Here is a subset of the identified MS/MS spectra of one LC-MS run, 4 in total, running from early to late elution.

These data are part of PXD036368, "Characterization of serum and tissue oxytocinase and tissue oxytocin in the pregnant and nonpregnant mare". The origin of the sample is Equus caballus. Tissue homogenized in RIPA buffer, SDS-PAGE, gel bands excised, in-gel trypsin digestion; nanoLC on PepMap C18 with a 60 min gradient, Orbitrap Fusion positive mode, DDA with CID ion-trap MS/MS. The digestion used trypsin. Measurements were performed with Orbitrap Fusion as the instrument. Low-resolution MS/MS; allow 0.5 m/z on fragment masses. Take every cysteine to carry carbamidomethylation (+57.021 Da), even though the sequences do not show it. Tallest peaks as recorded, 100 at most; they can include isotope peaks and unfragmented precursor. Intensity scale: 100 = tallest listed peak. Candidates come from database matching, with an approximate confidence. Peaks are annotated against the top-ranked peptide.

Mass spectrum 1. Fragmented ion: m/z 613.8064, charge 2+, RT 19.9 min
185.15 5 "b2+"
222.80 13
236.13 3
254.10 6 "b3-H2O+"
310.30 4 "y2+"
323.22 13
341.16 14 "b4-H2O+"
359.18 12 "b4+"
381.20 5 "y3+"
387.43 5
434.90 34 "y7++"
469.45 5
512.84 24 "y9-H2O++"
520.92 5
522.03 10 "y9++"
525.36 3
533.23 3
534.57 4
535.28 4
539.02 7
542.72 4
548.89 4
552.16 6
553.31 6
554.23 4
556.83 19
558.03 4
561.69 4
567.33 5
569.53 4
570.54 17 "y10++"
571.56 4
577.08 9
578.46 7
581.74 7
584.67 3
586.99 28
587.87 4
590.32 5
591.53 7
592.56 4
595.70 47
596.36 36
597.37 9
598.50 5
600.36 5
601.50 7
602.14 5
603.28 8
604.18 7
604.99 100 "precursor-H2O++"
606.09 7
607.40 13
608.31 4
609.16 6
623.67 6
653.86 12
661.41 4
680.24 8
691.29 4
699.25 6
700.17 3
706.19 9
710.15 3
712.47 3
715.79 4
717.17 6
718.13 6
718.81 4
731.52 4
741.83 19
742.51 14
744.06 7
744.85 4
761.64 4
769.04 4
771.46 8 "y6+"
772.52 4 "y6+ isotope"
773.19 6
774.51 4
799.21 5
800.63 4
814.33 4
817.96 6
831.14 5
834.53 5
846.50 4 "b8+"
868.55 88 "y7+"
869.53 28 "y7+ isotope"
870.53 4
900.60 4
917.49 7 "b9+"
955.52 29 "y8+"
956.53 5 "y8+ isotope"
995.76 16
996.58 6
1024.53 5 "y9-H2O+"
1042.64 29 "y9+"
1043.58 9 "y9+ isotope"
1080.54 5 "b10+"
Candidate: SPSSPYNLAYK (prob. 99%)
Formula: C56H83N13O18

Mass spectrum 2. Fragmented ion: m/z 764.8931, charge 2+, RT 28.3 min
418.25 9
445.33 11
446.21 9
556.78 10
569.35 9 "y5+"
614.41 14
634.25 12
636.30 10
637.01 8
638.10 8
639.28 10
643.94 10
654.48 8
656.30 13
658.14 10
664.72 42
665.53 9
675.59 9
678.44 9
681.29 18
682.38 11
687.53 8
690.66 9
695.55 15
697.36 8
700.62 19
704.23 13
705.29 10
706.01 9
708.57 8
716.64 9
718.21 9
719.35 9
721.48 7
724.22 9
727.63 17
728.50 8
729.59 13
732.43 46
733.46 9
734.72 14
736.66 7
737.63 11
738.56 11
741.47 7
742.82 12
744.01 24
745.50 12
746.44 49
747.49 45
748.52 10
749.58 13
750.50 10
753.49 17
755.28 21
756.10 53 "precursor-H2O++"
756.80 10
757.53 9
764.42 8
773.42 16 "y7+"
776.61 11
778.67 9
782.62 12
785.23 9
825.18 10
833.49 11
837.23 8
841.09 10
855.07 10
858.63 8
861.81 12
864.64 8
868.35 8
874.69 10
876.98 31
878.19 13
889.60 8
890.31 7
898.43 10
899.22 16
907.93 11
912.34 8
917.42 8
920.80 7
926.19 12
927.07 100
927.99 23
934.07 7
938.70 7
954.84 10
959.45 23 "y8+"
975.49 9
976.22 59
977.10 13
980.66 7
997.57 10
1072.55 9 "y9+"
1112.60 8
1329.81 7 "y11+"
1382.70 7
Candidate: KAQELWGFTYGTK (prob. 90%)
Formula: C72H105N17O20

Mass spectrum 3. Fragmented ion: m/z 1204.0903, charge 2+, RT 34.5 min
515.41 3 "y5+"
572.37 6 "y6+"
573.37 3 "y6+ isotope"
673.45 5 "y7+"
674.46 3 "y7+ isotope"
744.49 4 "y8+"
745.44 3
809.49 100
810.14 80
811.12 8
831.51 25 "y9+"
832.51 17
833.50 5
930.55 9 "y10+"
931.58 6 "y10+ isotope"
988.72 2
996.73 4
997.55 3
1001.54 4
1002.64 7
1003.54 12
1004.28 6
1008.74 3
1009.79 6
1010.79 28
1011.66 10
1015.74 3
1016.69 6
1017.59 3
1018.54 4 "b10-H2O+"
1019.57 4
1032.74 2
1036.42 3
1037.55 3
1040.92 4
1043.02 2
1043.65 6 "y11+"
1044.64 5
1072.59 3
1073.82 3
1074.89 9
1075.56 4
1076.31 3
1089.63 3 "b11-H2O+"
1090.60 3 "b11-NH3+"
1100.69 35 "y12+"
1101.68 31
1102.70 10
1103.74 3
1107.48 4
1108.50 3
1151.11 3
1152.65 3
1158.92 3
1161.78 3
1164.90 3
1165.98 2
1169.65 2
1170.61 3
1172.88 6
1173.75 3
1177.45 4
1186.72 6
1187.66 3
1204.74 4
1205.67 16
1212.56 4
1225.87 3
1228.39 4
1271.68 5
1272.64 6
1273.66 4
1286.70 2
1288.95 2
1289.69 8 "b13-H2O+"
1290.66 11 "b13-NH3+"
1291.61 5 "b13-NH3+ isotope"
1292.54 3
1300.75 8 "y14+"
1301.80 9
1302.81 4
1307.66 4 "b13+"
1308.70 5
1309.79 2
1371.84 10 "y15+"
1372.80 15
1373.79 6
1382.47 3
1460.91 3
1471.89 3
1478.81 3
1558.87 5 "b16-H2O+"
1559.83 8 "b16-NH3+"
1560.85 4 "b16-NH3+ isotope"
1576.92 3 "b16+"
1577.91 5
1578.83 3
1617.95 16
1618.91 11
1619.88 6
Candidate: SFVASNDESVATVGLVSATGPGGER (prob. 99%)
Formula: C101H163N29O39

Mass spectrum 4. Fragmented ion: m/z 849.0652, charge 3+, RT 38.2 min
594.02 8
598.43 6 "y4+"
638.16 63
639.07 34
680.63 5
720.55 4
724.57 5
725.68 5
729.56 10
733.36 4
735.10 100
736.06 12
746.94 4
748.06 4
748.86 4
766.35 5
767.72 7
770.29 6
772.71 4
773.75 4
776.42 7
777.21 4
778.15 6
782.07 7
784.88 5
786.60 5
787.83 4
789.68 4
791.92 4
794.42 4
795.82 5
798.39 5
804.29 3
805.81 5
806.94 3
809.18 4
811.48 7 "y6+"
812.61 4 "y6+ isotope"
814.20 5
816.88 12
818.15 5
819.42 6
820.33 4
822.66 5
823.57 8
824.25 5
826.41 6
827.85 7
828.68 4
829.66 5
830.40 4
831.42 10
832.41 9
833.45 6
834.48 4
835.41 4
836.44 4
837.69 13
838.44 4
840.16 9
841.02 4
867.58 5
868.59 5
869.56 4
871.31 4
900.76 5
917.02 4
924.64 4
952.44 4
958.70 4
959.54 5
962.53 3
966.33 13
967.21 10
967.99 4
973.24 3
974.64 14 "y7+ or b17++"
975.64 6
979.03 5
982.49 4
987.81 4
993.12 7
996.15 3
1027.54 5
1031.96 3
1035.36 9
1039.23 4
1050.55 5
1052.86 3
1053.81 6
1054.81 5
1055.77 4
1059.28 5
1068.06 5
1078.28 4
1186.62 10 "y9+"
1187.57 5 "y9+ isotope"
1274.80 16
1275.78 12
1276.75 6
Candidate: ANIIAYHDSIM[+15.9949]NPDYNVEFFR (prob. 90%)
Formula: C115H165N29O35S